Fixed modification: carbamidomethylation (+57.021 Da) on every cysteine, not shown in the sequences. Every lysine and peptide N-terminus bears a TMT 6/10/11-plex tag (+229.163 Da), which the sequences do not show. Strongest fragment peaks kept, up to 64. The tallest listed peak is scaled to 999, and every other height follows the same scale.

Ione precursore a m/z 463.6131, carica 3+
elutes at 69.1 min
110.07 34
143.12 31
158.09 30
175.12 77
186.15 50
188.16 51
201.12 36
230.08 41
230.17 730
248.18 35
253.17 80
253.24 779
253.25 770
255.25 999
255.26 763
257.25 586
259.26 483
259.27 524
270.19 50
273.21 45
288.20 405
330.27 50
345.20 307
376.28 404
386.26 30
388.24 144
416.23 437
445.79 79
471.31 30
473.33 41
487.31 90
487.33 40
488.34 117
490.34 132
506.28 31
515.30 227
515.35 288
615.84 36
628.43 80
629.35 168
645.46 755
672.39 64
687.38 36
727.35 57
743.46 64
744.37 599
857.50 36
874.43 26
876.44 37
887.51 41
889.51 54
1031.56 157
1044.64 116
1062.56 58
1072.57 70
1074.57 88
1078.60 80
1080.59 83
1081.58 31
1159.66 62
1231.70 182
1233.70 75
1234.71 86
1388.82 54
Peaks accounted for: y1 +K (376.28), y3 +LR (645.46), y6++ +VND (487.31), y7 +A (1044.64), b1 +D (345.20), b2 +A (416.23), b3 +V (515.30), b4 +N (629.35), b5 +D (744.37), y2-NH3 (515.35), y3-NH3 (628.43), y4-NH3 (743.46), y5-NH3 (857.50), b5-NH3 (727.35), a2 (388.24), precursor (1388.82), whole tag (230.17)
Plausible peptides:
* DAVNDLRK | 99%
Formula: C54[13C]8H107N15[15N]2O18
Precursor error: -1.0 ppm
Matched intensity: 37%
From protein: VWFD domain-containing protein (MGAL_10B075027, A0A8B6DL53)
Taxon: Mytilus galloprovincialis
Observed mass: 1387.817 Da
Order taken from the database: L6-R7

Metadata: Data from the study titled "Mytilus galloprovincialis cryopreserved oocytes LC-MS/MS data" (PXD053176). Taxon: Mytilus galloprovincialis. The sample: material: oocytes; multiplexed conditions: seawater control, DMSO 1.5 M, ethylene glycol 1.5 M, each cryoprotectant with flash freezing or monitored slow freezing; fraction: 4. The proteins had been digested by trypsin. For these measurements the instrument was LTQ Orbitrap Elite.